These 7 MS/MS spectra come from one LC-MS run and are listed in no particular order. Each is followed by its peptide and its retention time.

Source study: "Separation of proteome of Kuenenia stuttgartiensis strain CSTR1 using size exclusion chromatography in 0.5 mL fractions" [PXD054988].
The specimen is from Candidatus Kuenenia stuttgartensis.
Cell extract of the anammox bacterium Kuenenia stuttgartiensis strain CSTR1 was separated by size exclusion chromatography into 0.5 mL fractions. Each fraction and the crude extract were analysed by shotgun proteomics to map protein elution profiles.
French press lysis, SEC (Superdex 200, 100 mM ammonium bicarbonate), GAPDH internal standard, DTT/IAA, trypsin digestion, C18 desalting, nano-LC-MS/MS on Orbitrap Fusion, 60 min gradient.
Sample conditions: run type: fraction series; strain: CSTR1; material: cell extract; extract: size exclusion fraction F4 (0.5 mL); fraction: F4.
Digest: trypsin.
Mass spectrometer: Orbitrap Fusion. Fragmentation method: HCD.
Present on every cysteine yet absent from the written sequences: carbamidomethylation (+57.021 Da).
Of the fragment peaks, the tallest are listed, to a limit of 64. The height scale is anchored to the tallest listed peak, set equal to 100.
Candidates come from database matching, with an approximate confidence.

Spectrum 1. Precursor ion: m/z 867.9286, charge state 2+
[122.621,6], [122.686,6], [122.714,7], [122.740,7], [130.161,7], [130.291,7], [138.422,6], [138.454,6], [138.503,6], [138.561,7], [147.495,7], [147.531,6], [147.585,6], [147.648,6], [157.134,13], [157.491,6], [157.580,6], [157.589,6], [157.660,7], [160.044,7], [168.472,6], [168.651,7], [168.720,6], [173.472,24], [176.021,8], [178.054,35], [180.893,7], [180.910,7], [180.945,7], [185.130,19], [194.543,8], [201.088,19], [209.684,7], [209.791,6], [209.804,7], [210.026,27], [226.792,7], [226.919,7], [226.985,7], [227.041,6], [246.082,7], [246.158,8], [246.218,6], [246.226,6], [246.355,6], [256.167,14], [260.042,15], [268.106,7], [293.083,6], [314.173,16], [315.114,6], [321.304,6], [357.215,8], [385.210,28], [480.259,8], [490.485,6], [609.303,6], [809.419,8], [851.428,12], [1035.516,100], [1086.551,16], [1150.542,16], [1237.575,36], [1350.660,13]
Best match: AIAELSDPETVEAYAR
ID confidence: 99%
Close rivals: -
Matched peaks:
[122.621,6] unassigned, [122.686,6] unassigned, [122.714,7] unassigned, [122.740,7] unassigned, [130.161,7] unassigned, [130.291,7] unassigned, [138.422,6] unassigned, [138.454,6] unassigned, [138.503,6] unassigned, [138.561,7] unassigned, [147.495,7] unassigned, [147.531,6] unassigned, [147.585,6] unassigned, [147.648,6] unassigned, [157.134,13] a2, [157.491,6] unassigned, [157.580,6] unassigned, [157.589,6] unassigned, [157.660,7] unassigned, [160.044,7] unassigned, [168.472,6] unassigned, [168.651,7] unassigned, [168.720,6] unassigned, [173.472,24] unassigned, [176.021,8] unassigned, [178.054,35] unassigned, [180.893,7] unassigned, [180.910,7] unassigned, [180.945,7] unassigned, [185.130,19] b2, [194.543,8] unassigned, [201.088,19] unassigned, [209.684,7] unassigned, [209.791,6] unassigned, [209.804,7] unassigned, [210.026,27] unassigned, [226.792,7] unassigned, [226.919,7] unassigned, [226.985,7] unassigned, [227.041,6] unassigned, [246.082,7] unassigned, [246.158,8] y2, [246.218,6] unassigned, [246.226,6] unassigned, [246.355,6] unassigned, [256.167,14] b3, [260.042,15] unassigned, [268.106,7] unassigned, [293.083,6] unassigned, [314.173,16] internal IAE, [315.114,6] unassigned, [321.304,6] unassigned, [357.215,8] a4, [385.210,28] b4, [480.259,8] y4, [490.485,6] unassigned, [609.303,6] y5, [809.419,8] y7, [851.428,12] unassigned, [1035.516,100] y9, [1086.551,16] unassigned, [1150.542,16] y10, [1237.575,36] y11, [1350.660,13] y12
Recorded at 25.6 min

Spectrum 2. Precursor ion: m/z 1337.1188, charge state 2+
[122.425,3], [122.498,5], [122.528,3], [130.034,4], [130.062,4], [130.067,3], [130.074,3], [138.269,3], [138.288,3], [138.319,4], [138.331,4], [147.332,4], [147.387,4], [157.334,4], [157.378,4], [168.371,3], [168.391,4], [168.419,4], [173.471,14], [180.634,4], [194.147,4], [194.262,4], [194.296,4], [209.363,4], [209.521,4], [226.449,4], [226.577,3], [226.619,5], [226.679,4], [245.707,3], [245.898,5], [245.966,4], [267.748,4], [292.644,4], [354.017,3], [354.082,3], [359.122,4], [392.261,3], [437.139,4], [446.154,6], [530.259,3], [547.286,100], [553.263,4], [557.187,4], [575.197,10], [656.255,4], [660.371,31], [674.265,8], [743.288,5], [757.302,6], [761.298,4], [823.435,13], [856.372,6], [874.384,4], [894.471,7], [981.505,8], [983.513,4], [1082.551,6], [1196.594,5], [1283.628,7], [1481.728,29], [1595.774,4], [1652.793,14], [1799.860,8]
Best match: DTNDEVSLFGNPTSNTSAYLPSSTR
ID confidence: 99%
Close rivals: -
Matched peaks:
[122.425,3] unassigned, [122.498,5] unassigned, [122.528,3] unassigned, [130.034,4] unassigned, [130.062,4] unassigned, [130.067,3] unassigned, [130.074,3] unassigned, [138.269,3] unassigned, [138.288,3] unassigned, [138.319,4] unassigned, [138.331,4] unassigned, [147.332,4] unassigned, [147.387,4] unassigned, [157.334,4] unassigned, [157.378,4] unassigned, [168.371,3] unassigned, [168.391,4] unassigned, [168.419,4] unassigned, [173.471,14] unassigned, [180.634,4] unassigned, [194.147,4] unassigned, [194.262,4] unassigned, [194.296,4] unassigned, [209.363,4] unassigned, [209.521,4] unassigned, [226.449,4] unassigned, [226.577,3] unassigned, [226.619,5] unassigned, [226.679,4] unassigned, [245.707,3] unassigned, [245.898,5] unassigned, [245.966,4] unassigned, [267.748,4] unassigned, [292.644,4] unassigned, [354.017,3] unassigned, [354.082,3] unassigned, [359.122,4] internal NDE, [392.261,3] unassigned, [437.139,4] unassigned, [446.154,6] b4, [530.259,3] y5-NH3, [547.286,100] y5, [553.263,4] unassigned, [557.187,4] b5-H2O, [575.197,10] b5, [656.255,4] b6-H2O, [660.371,31] y6, [674.265,8] b6, [743.288,5] b7-H2O, [757.302,6] unassigned, [761.298,4] b7, [823.435,13] y7, [856.372,6] b8-H2O, [874.384,4] b8, [894.471,7] y8, [981.505,8] y9, [983.513,4] unassigned, [1082.551,6] y10, [1196.594,5] y11, [1283.628,7] y12, [1481.728,29] y14, [1595.774,4] y15, [1652.793,14] y16, [1799.860,8] y17
Recorded at 29.4 min

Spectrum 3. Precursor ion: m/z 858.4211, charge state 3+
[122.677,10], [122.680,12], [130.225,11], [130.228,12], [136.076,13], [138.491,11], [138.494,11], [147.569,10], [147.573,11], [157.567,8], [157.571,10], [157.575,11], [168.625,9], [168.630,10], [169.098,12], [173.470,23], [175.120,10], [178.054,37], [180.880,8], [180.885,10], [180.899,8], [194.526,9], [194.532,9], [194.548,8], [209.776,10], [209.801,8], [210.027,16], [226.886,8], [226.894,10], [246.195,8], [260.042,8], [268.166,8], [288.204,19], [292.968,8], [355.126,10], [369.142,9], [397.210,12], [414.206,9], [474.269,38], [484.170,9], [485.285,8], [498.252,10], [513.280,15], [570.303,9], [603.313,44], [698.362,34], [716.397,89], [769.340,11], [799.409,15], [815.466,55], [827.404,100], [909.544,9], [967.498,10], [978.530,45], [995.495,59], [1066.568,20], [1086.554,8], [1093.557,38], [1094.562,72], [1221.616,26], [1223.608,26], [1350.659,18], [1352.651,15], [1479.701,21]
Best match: RENIGQEPAVEEQDYVIEGELR
ID confidence: 99%
Close rivals: -
Matched peaks:
[122.677,10] unassigned, [122.680,12] unassigned, [130.225,11] unassigned, [130.228,12] unassigned, [136.076,13] imm Y, [138.491,11] unassigned, [138.494,11] unassigned, [147.569,10] unassigned, [147.573,11] unassigned, [157.567,8] unassigned, [157.571,10] unassigned, [157.575,11] unassigned, [168.625,9] unassigned, [168.630,10] unassigned, [169.098,12] internal PA, [173.470,23] unassigned, [175.120,10] y1, [178.054,37] unassigned, [180.880,8] unassigned, [180.885,10] unassigned, [180.899,8] unassigned, [194.526,9] unassigned, [194.532,9] unassigned, [194.548,8] unassigned, [209.776,10] unassigned, [209.801,8] unassigned, [210.027,16] unassigned, [226.886,8] unassigned, [226.894,10] unassigned, [246.195,8] unassigned, [260.042,8] unassigned, [268.166,8] internal PAV, [288.204,19] y2, [292.968,8] unassigned, [355.126,10] unassigned, [369.142,9] unassigned, [397.210,12] internal EPAV, [414.206,9] b7(2+), [474.269,38] y4, [484.170,9] unassigned, [485.285,8] a4, [498.252,10] b9(2+), [513.280,15] b4, [570.303,9] b5, [603.313,44] y5, [698.362,34] b6, [716.397,89] y6, [769.340,11] unassigned, [799.409,15] a7, [815.466,55] y7, [827.404,100] b7, [909.544,9] unassigned, [967.498,10] a9, [978.530,45] y8, [995.495,59] b9, [1066.568,20] a10, [1086.554,8] unassigned, [1093.557,38] y9, [1094.562,72] b10, [1221.616,26] y10, [1223.608,26] b11, [1350.659,18] y11, [1352.651,15] b12, [1479.701,21] y12
Recorded at 25.4 min

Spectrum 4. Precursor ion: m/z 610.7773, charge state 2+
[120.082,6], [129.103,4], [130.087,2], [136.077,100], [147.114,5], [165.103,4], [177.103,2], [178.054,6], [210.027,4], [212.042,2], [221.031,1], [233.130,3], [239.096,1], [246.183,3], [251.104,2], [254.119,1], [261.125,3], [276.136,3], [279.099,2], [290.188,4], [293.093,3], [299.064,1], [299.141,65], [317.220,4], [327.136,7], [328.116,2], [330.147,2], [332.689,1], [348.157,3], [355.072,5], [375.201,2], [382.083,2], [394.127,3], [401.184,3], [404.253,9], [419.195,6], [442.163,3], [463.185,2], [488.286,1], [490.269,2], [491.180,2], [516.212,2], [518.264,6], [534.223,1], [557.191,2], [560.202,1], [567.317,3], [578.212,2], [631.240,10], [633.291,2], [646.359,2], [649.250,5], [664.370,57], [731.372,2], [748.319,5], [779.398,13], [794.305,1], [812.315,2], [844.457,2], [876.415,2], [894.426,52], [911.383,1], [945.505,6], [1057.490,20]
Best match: YYDDPYSAVK
ID confidence: 99%
Close rivals: -
Matched peaks:
[120.082,6] unassigned, [129.103,4] y1-H2O, [130.087,2] y1-NH3, [136.077,100] imm Y, [147.114,5] y1, [165.103,4] unassigned, [177.103,2] unassigned, [178.054,6] unassigned, [210.027,4] unassigned, [212.042,2] unassigned, [221.031,1] unassigned, [233.130,3] internal PY-CO, [239.096,1] unassigned, [246.183,3] y2, [251.104,2] internal YS, [254.119,1] unassigned, [261.125,3] internal PY, [276.136,3] unassigned, [279.099,2] internal YD, [290.188,4] unassigned, [293.093,3] unassigned, [299.064,1] unassigned, [299.141,65] a2, [317.220,4] y3, [327.136,7] b2, [328.116,2] internal DDP, [330.147,2] internal PYS-H2O, [332.689,1] y6(2+), [348.157,3] internal PYS, [355.072,5] unassigned, [375.201,2] unassigned, [382.083,2] unassigned, [394.127,3] internal YDD, [401.184,3] unassigned, [404.253,9] y4, [419.195,6] internal PYSA, [442.163,3] b3, [463.185,2] internal DPYS, [488.286,1] unassigned, [490.269,2] unassigned, [491.180,2] internal YDDP, [516.212,2] unassigned, [518.264,6] internal PYSAV, [534.223,1] unassigned, [557.191,2] b4, [560.202,1] unassigned, [567.317,3] y5, [578.212,2] unassigned, [631.240,10] unassigned, [633.291,2] unassigned, [646.359,2] y6-H2O, [649.250,5] unassigned, [664.370,57] y6, [731.372,2] unassigned, [748.319,5] unassigned, [779.398,13] y7, [794.305,1] unassigned, [812.315,2] unassigned, [844.457,2] unassigned, [876.415,2] y8-H2O, [894.426,52] y8, [911.383,1] unassigned, [945.505,6] unassigned, [1057.490,20] y9
Recorded at 19.9 min

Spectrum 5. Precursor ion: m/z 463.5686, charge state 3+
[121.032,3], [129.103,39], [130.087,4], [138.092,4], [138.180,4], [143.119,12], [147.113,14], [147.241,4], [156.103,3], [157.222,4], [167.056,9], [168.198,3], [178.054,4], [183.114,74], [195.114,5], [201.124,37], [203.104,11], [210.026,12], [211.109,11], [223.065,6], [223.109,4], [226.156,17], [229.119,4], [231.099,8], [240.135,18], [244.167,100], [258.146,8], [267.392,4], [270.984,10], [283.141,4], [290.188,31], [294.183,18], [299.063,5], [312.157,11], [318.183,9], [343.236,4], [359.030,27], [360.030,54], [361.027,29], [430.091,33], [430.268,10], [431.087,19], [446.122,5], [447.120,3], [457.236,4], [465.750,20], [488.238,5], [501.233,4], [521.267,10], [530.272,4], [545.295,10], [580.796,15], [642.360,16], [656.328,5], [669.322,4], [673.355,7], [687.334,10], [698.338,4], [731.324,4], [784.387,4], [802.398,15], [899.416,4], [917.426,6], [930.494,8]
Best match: EVTEKEQDSVPK
ID confidence: 99%
Close rivals: -
Matched peaks:
[121.032,3] unassigned, [129.103,39] y1-H2O, [130.087,4] y1-NH3, [138.092,4] unassigned, [138.180,4] unassigned, [143.119,12] unassigned, [147.113,14] y1, [147.241,4] unassigned, [156.103,3] unassigned, [157.222,4] unassigned, [167.056,9] unassigned, [168.198,3] unassigned, [178.054,4] unassigned, [183.114,74] unassigned, [195.114,5] unassigned, [201.124,37] a2, [203.104,11] unassigned, [210.026,12] unassigned, [211.109,11] b2-H2O, [223.065,6] unassigned, [223.109,4] unassigned, [226.156,17] y2-H2O, [229.119,4] b2, [231.099,8] unassigned, [240.135,18] unassigned, [244.167,100] y2, [258.146,8] unassigned, [267.392,4] unassigned, [270.984,10] unassigned, [283.141,4] unassigned, [290.188,31] unassigned, [294.183,18] unassigned, [299.063,5] unassigned, [312.157,11] b3-H2O, [318.183,9] unassigned, [343.236,4] y3, [359.030,27] unassigned, [360.030,54] unassigned, [361.027,29] unassigned, [430.091,33] unassigned, [430.268,10] y4, [431.087,19] unassigned, [446.122,5] unassigned, [447.120,3] unassigned, [457.236,4] y8-NH3(2+), [465.750,20] y8(2+), [488.238,5] internal TEKE, [501.233,4] internal KEQD, [521.267,10] y9-H2O(2+), [530.272,4] y9(2+), [545.295,10] y5, [580.796,15] y10(2+), [642.360,16] unassigned, [656.328,5] y6-NH3, [669.322,4] unassigned, [673.355,7] y6, [687.334,10] unassigned, [698.338,4] b6-H2O, [731.324,4] unassigned, [784.387,4] y7-H2O, [802.398,15] y7, [899.416,4] unassigned, [917.426,6] unassigned, [930.494,8] y8
Recorded at 13.2 min

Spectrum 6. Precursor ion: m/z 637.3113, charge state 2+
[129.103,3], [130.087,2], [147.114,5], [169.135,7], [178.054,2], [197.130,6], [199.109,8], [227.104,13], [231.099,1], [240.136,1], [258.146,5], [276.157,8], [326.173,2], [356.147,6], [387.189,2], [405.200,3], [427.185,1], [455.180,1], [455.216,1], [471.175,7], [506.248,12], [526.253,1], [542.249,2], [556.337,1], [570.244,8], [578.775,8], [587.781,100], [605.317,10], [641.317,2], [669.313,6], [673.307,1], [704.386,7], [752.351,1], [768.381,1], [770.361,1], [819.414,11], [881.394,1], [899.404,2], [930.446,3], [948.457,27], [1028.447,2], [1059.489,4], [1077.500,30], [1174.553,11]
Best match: VPEEDVVTEEK
ID confidence: 99%
Close rivals: -
Matched peaks:
[129.103,3] y1-H2O, [130.087,2] y1-NH3, [147.114,5] y1, [169.135,7] a2, [178.054,2] unassigned, [197.130,6] b2, [199.109,8] internal PE-CO, [227.104,13] internal PE, [231.099,1] internal TE, [240.136,1] unassigned, [258.146,5] y2-H2O, [276.157,8] y2, [326.173,2] b3, [356.147,6] internal PEE, [387.189,2] y3-H2O, [405.200,3] y3, [427.185,1] unassigned, [455.180,1] unassigned, [455.216,1] b4, [471.175,7] internal PEED, [506.248,12] y4, [526.253,1] unassigned, [542.249,2] a5, [556.337,1] unassigned, [570.244,8] b5, [578.775,8] y10-H2O(2+), [587.781,100] y10(2+), [605.317,10] y5, [641.317,2] a6, [669.313,6] b6, [673.307,1] unassigned, [704.386,7] y6, [752.351,1] unassigned, [768.381,1] b7, [770.361,1] unassigned, [819.414,11] y7, [881.394,1] unassigned, [899.404,2] unassigned, [930.446,3] y8-H2O, [948.457,27] y8, [1028.447,2] unassigned, [1059.489,4] y9-H2O, [1077.500,30] y9, [1174.553,11] y10
Recorded at 17.2 min

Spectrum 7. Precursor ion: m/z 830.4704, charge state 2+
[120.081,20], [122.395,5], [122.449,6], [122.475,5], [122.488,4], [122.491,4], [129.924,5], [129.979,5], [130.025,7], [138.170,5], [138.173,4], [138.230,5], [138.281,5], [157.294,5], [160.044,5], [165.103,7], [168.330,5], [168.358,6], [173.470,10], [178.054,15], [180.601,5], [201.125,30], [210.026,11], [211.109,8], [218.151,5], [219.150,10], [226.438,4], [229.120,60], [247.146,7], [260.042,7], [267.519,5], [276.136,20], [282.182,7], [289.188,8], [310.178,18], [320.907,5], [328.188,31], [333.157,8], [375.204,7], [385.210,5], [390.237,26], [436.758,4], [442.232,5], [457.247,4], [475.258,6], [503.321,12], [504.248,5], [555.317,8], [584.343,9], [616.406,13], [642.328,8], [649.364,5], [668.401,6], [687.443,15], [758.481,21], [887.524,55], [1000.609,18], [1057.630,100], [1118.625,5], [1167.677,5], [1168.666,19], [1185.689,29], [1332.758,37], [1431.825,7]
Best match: EVVFQGIEAALITAAK
ID confidence: 99%
Close rivals: -
Matched peaks:
[120.081,20] imm F, [122.395,5] unassigned, [122.449,6] unassigned, [122.475,5] unassigned, [122.488,4] unassigned, [122.491,4] unassigned, [129.924,5] unassigned, [129.979,5] unassigned, [130.025,7] unassigned, [138.170,5] unassigned, [138.173,4] unassigned, [138.230,5] unassigned, [138.281,5] unassigned, [157.294,5] unassigned, [160.044,5] unassigned, [165.103,7] unassigned, [168.330,5] unassigned, [168.358,6] unassigned, [173.470,10] unassigned, [178.054,15] unassigned, [180.601,5] unassigned, [201.125,30] a2, [210.026,11] unassigned, [211.109,8] b2-H2O, [218.151,5] y2, [219.150,10] internal VF-CO, [226.438,4] unassigned, [229.120,60] b2, [247.146,7] internal VF, [260.042,7] unassigned, [267.519,5] unassigned, [276.136,20] internal FQ, [282.182,7] unassigned, [289.188,8] y3, [310.178,18] b3-H2O, [320.907,5] unassigned, [328.188,31] b3, [333.157,8] internal FQG, [375.204,7] internal VFQ, [385.210,5] internal IEAA, [390.237,26] y4, [436.758,4] unassigned, [442.232,5] unassigned, [457.247,4] b4-H2O, [475.258,6] b4, [503.321,12] y5, [504.248,5] unassigned, [555.317,8] unassigned, [584.343,9] y12-H2O(2+), [616.406,13] y6, [642.328,8] b6-H2O, [649.364,5] unassigned, [668.401,6] unassigned, [687.443,15] y7, [758.481,21] y8, [887.524,55] y9, [1000.609,18] y10, [1057.630,100] y11, [1118.625,5] unassigned, [1167.677,5] y12-H2O, [1168.666,19] y12-NH3, [1185.689,29] y12, [1332.758,37] y13, [1431.825,7] y14
Recorded at 34.5 min